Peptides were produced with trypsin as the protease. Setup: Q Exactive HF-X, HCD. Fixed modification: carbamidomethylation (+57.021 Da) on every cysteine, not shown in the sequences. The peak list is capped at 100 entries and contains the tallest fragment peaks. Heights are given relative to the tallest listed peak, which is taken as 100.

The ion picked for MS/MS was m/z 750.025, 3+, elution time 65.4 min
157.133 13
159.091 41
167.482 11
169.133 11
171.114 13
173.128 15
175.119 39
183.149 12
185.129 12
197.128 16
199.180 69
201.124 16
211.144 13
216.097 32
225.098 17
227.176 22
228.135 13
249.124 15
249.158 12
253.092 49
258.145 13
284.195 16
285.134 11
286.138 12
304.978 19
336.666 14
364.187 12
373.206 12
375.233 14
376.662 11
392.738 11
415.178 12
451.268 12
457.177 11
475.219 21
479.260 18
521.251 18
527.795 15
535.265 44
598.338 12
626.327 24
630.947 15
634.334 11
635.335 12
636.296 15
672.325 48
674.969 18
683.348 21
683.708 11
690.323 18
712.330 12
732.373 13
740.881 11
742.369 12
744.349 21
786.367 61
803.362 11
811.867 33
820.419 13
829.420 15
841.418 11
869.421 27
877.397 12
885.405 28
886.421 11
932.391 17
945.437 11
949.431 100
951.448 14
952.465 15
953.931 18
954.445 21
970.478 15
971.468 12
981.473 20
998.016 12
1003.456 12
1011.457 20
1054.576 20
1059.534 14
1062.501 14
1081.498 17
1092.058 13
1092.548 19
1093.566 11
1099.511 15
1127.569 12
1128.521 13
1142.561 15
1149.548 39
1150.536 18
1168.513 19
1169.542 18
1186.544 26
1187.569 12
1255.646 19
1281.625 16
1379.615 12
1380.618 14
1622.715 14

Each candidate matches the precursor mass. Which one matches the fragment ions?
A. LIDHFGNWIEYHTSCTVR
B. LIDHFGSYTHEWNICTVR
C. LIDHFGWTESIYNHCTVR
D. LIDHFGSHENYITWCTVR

LIDHFGWTESIYNHCTVR, listed as C.

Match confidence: firm, 99%
Annotated peaks: {"immonium W": 159.091, "int. SI-28": 173.128, "y1": 175.119, "a2": 199.180, "int. SI": 201.124, "int. DH-28": 225.098, "b2": 227.176, "int. DH": 253.092, "int. HF": 285.134, "y5^2": 336.666, "int. SIY": 364.187, "y3": 375.233, "a4": 451.268, "y7^2": 475.219, "b4": 479.260, "y4": 535.265, "b5": 626.327, "y15^3": 636.296, "y5": 672.325, "b6": 683.348, "y11^2": 690.323, "y17^3": 712.330, "precursor-17^3": 744.349, "y6": 786.367, "y13-17^2": 803.362, "y13^2": 811.867, "b7": 869.421, "y14^2": 885.405, "y7-17": 932.391, "y15-17^2": 945.437, "y7": 949.431, "b8-18": 952.465, "y15^2": 953.931, "b8": 970.478, "y16^2": 1011.457, "y8": 1062.501, "b9-18": 1081.498, "b9": 1099.511, "y9": 1149.548, "b10": 1186.544, "b11-18": 1281.625, "y11": 1379.615, "y11+i": 1380.618, "y13": 1622.715}